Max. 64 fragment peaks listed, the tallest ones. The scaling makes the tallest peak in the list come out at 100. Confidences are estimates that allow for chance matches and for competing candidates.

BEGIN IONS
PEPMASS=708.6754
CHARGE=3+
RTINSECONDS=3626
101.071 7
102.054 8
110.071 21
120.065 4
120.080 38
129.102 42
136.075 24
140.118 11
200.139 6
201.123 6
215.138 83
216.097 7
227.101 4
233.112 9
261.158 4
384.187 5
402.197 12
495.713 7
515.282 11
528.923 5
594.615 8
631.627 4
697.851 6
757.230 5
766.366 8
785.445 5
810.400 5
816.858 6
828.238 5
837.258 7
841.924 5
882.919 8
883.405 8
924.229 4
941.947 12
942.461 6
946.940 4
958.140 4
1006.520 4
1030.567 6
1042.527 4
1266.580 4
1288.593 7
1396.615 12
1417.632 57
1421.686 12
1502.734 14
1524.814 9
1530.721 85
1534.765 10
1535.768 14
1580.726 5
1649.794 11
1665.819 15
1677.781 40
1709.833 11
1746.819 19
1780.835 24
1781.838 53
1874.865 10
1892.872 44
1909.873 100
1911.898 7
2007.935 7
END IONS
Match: SDKALTFMKDHFLMDEPV (confidence 90%)
PTMs: none | Monoisotopic mass: 2123.0067 Da | Backbone bonds with an ion: 7 of 17 | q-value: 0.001 | Observed mass: 2123.004 Da | Order not fixed by the main ion series: S1-A4, T6-F12, P17-V18
Fragment matches: 215.138: y(2)+ | 402.197: b(4)+ | 515.282: b(5)+ | 1421.686: b(12)+ | 1534.765: b(13)+ | 1665.819: b(14)+ | 1780.835: b(15)+ | 1909.873: b(16)+ | 384.187: b(4)-H2O+ | 102.054: immonium E | 110.071: immonium H | 120.080: immonium F | 1535.768: b(13)+ 13C

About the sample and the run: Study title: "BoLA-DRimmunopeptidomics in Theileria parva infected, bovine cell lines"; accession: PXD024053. Species: Bos taurus. Enzyme field: none; sample not digested.